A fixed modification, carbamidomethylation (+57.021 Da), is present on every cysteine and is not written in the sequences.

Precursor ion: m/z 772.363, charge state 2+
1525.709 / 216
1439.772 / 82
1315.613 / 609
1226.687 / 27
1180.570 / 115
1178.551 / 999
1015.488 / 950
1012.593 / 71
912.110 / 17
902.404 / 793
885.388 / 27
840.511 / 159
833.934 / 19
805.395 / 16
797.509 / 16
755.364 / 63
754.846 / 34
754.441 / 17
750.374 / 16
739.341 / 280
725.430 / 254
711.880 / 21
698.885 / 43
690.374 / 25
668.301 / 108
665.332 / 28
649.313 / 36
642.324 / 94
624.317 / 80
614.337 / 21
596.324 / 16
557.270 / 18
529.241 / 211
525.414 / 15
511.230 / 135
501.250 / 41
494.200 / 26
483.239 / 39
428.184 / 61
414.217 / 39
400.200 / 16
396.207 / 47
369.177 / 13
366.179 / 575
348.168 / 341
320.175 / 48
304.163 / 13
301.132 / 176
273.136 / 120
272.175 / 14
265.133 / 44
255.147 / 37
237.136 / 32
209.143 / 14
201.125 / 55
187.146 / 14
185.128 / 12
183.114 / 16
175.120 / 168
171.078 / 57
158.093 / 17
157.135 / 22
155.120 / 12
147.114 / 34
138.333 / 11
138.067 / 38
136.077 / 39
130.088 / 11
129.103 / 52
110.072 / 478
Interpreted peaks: 175.120 -> y(1)+ | 304.163 -> y(2)+ | 668.301 -> y(5)+ | 739.341 -> y(6)+ | 902.404 -> y(7)+ | 1015.488 -> y(8)+ | 1178.551 -> y(9)+ | 1315.613 -> y(10)+ | 366.179 -> b(3)+ | 529.241 -> b(4)+ | 642.324 -> b(5)+ | 805.395 -> b(6)+ | 158.093 -> y(1)-NH3+ | 885.388 -> y(7)-NH3+ | 348.168 -> b(3)-H2O+ | 511.230 -> b(4)-H2O+ | 624.317 -> b(5)-H2O+ | 201.125 -> a(2)+ | 501.250 -> a(4)+ | 614.337 -> a(5)+ | 237.136 -> internal VH | 273.136 -> internal HY-CO | 301.132 -> internal HY | 400.200 -> internal VHY | 414.217 -> internal HYL | 110.072 -> imm. H | 136.077 -> imm. Y
Sequence: EVHYLYANSYER [near certain, 99%]
Modified residues: none; Molecular formula: C70H98N18O22; Monoisotopic mass: 1542.7103 Da; Matched intensity: 77%; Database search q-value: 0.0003; Residues the ladder does not order: E1-V2, N8-Y10

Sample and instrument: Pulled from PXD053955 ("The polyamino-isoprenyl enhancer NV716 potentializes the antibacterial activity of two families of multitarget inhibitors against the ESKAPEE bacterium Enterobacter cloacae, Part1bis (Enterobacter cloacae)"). organism=Enterobacter cloacae. Experimental condition: strain: ATCC 23355; material: cell lysate; extract: streptavidin enrichment of click-labelled proteins. Proteins were cut into peptides with trypsin. Tandem mass spectra were obtained on Q Exactive Plus. Fragment m/z values are singly charged equivalents where a charge could be assigned, and as recorded otherwise.